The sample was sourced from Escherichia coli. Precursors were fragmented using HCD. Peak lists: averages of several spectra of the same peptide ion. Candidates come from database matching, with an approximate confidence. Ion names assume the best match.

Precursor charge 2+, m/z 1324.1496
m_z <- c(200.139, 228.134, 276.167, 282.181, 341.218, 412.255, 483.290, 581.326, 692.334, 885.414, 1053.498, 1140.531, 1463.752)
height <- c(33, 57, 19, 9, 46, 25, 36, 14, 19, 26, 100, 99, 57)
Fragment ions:
581.326: y_5
885.414: y_8 +GSC[Carbamidomethyl]
1053.498: y_10 +PA
1140.531: y_11 +S
1463.752: y_14 +PII
228.134: b_2 +NL
341.218: b_3 +I
412.255: b_4 +A
483.290: b_5 +A
200.139: a_2
Proposed peptide: NLIAALEDNDDPIISPAGSC[Carbamidomethyl]TYAVK (prob. 90%)
Elemental formula: C114H183N29O41S; Explained intensity: 91%; Source protein: Uncharacterized protein YkgE (ykgE, P77252); Residues: 61-85; Taxon: Escherichia coli